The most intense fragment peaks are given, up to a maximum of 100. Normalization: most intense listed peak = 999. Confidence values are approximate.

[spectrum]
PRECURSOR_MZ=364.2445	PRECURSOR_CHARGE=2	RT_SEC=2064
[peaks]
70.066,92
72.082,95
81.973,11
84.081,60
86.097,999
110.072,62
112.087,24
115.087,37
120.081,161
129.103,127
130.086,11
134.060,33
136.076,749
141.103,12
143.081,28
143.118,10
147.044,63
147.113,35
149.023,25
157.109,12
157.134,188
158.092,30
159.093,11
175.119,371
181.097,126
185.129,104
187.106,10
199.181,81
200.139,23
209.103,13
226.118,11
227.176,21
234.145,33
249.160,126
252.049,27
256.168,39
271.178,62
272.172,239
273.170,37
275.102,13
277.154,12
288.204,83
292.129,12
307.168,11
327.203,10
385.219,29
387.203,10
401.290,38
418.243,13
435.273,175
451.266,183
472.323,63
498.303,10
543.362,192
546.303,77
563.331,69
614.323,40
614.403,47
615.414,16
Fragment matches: 175.119 y1, 288.204 y2, 401.290 y3, 472.323 y4, 543.362 y5, 614.403 y6, 185.129 b2, 256.168 b3, 327.203 b4, 157.109 y1-H2O, 158.092 y1-NH3, 271.178 y2-NH3, 157.134 a2, 115.087 internal AA-CO, 143.081 internal AA, 199.181 internal LL-CO, 227.176 internal LL, 86.097 imm(L/I), 112.087 imm(R-NH3)
First choice: LAAALLR
Match confidence: 99%
Mods: none; Formula: C33H62N10O8; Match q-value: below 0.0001; Neutral mass: 726.474 Da

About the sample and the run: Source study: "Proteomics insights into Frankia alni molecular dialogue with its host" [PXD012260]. Sample species: Frankia alni ACN14a. Sample details: strain: ACN14a. Enzyme used for proteolysis: trypsin. The mass spectrometer was Q Exactive.